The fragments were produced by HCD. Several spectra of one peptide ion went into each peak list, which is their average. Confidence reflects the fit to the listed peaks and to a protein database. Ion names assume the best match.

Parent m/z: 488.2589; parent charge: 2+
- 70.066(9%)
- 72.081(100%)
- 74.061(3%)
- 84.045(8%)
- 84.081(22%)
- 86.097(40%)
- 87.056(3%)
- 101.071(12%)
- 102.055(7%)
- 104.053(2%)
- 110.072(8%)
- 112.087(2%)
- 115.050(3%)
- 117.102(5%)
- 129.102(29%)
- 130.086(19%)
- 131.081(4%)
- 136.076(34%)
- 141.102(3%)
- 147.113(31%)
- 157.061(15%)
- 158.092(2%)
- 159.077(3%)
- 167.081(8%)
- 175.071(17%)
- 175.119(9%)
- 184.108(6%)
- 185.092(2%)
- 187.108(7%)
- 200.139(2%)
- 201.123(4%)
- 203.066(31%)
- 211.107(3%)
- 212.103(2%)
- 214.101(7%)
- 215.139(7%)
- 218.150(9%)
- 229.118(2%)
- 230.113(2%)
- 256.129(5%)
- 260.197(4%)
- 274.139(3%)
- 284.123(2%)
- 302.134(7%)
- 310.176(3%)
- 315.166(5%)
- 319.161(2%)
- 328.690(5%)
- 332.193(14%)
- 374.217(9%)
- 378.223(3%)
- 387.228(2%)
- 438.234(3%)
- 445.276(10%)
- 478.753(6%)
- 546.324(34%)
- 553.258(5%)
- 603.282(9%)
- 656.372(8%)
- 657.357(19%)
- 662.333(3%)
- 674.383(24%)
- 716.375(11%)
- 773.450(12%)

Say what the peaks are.
72.08 V immonium | 86.10 L/I immonium | 546.32 y5 | 203.07 b2 | 147.11 y1 | 129.10 y1-18 | 674.38 y6 | 84.08 K-17 immonium | 657.36 y6-17 | 130.09 y1-17 | 175.07 a2 | 332.19 y3 | 773.45 y7 | 101.07 Q immonium | 445.28 y4 | 218.15 y2 | 656.37 y6-18 | 84.05 Q-17 immonium | 215.14 internal-TL | 302.13 b3 | 328.69 y6-18^2+ | 315.17 y3-17 | 201.12 y2-17 | 87.06 N immonium | 378.22 y7-18^2+ | 74.06 T immonium | 274.14 a3 | 284.12 b3-18 | 387.23 y7^2+ | 230.11 internal-QT | 200.14 y2-18 | 212.10 internal-QT-18

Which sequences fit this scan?
1) SDVQTLNAK	near certain

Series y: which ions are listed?
y1, y2, y3, y4, y5, y6 and y7.

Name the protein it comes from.
Major outer membrane lipoprotein Lpp (lpp, P69776), residues 32 to 40.